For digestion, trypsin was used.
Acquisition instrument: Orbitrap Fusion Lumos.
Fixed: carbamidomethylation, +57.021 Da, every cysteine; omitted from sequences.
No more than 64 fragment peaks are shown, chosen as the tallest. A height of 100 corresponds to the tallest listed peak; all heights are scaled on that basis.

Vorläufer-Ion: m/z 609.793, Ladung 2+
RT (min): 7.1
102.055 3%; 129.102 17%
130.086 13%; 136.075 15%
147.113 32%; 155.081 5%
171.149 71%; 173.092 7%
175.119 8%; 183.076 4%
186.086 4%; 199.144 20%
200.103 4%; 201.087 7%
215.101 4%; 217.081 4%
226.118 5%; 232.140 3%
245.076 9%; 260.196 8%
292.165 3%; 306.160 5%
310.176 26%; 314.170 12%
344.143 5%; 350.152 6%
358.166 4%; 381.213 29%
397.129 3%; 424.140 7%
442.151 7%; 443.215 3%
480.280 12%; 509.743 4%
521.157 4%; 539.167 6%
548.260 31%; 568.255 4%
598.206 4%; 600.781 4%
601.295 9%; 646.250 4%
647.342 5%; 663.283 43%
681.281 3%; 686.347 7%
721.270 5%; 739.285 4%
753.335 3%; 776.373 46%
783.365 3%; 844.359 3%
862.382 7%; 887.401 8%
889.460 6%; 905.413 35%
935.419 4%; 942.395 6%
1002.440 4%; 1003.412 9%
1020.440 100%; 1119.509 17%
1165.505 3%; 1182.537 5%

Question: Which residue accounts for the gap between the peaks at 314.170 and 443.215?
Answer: They sit 129.045 apart, and that matches glutamate (E) (residue mass 129.043).

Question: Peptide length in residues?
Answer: 10 residues in total.

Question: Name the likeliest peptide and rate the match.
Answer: VVDELDNQMR (confident, 99%)

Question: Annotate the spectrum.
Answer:
1020.440 y8
171.149 a2
776.373 y6
663.283 y5
905.413 y7
548.260 y4
199.144 b2
1119.509 y9
314.170 b3
245.076 internal DE
1003.412 y8-NH3
175.119 y1
887.401 y7-H2O
344.143 internal VDE
306.160 y2
215.101 internal VD
217.081 internal DE-CO
600.781 precursor-H2O^2+
443.215 b4
102.055 imm E

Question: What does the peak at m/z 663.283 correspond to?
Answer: m/z 663.283 corresponds to y5, i.e. the last 5 residues (DNQMR), charge 1+.

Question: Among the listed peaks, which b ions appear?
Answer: b2, b3 and b4.

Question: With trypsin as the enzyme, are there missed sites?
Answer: The peptide contains none.